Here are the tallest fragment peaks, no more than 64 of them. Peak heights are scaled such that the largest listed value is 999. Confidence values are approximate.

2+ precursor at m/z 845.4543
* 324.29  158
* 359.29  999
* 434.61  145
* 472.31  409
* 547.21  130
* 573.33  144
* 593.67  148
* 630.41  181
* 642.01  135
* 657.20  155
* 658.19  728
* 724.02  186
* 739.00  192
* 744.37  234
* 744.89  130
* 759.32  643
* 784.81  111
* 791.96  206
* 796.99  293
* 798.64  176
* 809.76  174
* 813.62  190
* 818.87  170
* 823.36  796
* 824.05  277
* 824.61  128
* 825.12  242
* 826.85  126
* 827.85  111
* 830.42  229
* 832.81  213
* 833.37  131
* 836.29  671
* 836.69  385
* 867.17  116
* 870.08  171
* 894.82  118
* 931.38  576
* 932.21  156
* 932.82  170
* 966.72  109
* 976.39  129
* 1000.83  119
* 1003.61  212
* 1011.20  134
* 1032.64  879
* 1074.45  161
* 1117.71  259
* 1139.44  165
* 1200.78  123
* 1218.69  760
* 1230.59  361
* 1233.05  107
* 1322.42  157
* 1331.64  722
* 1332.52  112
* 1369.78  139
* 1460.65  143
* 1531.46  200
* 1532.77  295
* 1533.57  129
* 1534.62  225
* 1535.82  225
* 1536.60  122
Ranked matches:
1. [+229.1629]-EIGETPFNITSPR	99%
Modifications: a TMT 6/10/11-plex tag on the N-terminus
Theoretical neutral mass: 1688.8936 Da
Precursor error: +0.2 ppm
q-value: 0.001
Protein match: Phycobilisome rod-core linker polypeptide cpcG (L-RC 28.5) (cpcG, B1X560)
Protein positions: 168-180
Measured neutral mass: 1688.894 Da
Fragment matches: 359.29 (y3+ or b1+) | 1032.64 (y9+) | 1218.69 (y11+) | 658.19 (b4+) | 1331.64 (y12+) | 836.29 (precursor-H2O++) | 759.32 (b5+) | 931.38 (y8+) | 472.31 (b2+) | 1230.59 (b9+) | 1117.71 (b8+) | 1003.61 (b7+) | 630.41 (a4+) | 932.21 (y8+ isotope) | 573.33 (y5+) | 1332.52 (y12+ isotope)

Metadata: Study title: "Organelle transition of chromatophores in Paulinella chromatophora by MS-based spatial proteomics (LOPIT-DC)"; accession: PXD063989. The origin of the sample is Paulinella chromatophora. Sample details: material: cells; channels: 10 differential centrifugation fractions plus whole cell lysate. Proteolysis: trypsin. These are CID spectra acquired on Orbitrap Fusion Lumos. Fragment tolerance: 0.5 m/z.